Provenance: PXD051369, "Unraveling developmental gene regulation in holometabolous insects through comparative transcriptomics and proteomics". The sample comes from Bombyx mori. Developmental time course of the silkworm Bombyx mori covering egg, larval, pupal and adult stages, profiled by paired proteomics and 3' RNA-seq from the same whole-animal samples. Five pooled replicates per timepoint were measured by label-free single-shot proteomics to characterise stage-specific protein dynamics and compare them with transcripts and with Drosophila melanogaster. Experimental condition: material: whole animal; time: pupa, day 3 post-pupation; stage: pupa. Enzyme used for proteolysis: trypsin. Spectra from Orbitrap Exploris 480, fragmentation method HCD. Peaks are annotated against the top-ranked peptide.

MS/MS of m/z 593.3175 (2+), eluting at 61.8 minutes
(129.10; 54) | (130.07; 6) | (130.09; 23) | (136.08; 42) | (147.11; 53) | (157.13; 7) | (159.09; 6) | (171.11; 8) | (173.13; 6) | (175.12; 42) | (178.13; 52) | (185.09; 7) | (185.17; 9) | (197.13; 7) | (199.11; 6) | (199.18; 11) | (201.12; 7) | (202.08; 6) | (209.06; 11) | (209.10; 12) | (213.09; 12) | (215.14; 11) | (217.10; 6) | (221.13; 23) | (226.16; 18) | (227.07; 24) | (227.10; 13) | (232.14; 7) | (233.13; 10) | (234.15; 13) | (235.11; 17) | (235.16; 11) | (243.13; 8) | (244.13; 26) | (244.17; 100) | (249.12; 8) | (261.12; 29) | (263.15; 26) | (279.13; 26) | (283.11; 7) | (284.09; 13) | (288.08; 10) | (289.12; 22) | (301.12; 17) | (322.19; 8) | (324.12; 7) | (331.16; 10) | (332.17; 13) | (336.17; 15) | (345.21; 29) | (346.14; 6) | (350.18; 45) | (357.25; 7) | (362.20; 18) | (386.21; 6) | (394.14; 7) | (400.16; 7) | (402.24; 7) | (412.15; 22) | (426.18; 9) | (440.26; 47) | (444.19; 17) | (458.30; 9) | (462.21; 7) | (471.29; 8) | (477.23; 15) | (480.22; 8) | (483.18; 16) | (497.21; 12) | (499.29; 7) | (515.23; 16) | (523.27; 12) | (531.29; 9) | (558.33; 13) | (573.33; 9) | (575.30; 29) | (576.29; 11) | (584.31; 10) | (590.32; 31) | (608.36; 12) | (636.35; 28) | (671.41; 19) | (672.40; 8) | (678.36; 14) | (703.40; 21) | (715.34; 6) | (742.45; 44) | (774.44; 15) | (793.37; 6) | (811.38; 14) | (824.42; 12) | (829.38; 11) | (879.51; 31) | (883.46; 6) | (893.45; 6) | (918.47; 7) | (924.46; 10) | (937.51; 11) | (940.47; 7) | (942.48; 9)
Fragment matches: y_1 (147.11), y_2 (244.17), y_3 (357.25), y_4 (471.29), y_6 (671.41), y_7 (742.45), y_8 (879.51), y_8^2 (440.26), b_3 (444.19), b_4 (515.23), b_6 (715.34), b_8 (942.48), y_1-18 (129.10), y_1-17 (130.09), y_2-18 (226.16), b_2-18 (289.12), b_3-18 (426.18), b_4-18 (497.21), b_7-18 (811.38), b_8-18 (924.46), a_2 (279.13), precursor-18^2 (584.31), int. HAL (322.19), int. ALSN (386.21), Imm-Y (136.08)
Proposed peptides:
1. (ac)-TYHALSNLPK, 85%
2. other, 15%
Chemical formula: C54H84N14O16
Precursor mass error: +1.2 ppm
Share of listed intensity explained: 38%
Source protein: PCI domain-containing protein (101735320, A0A8R2G7Z2)
Measured neutral mass: 1184.620 Da